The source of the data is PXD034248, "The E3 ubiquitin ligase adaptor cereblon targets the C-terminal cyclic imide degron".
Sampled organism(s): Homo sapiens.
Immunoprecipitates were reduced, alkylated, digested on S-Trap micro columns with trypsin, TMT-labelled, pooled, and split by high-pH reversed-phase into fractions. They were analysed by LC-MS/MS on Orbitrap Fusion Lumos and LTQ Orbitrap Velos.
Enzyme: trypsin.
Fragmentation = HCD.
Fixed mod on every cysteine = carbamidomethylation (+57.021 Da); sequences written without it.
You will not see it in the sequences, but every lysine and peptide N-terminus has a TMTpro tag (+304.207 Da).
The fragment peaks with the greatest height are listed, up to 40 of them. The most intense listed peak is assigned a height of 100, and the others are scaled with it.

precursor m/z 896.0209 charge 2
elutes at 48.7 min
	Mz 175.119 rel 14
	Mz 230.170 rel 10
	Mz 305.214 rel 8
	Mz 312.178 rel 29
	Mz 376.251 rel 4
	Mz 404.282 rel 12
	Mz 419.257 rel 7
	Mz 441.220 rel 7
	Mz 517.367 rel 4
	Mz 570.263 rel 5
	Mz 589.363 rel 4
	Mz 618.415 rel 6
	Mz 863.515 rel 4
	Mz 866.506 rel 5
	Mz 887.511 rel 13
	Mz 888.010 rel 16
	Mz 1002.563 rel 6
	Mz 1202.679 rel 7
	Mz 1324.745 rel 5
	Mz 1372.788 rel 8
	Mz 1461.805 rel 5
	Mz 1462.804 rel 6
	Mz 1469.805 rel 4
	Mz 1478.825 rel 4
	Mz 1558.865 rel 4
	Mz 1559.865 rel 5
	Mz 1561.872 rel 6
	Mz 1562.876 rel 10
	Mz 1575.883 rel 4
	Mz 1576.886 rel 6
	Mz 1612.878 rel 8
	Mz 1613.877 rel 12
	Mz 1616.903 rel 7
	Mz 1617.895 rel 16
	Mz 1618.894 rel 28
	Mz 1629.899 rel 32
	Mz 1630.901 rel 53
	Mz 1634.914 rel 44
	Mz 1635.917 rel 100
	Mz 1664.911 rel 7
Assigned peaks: 175.119 is y1 +R; 312.178 is y2 +H; 441.220 is y3 +E; 570.263 is y4 +E; 1002.563 is y5 +K; 1202.679 is y7 +SL; 1372.788 is y9 +GL; 419.257 is b1 +N; 589.363 is b3 +GL; 887.511 is precursor-NH3(2+); 305.214 is intact tag; 888.010 is precursor-NH3(2+) M+1
Matches:
  NGLSLKEEHR	0.99
Monoisotopic mass: 1790.0296 Da
Precursor mass error: -1.3 ppm
Matched intensity: 23%
Backbone bonds with an ion: 7 of 9
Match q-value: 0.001
From protein: DNA-binding protein Ikaros (IKZF1, Q13422)
Position in protein: 424-433
Organism: Homo sapiens
Measured neutral mass: 1790.027 Da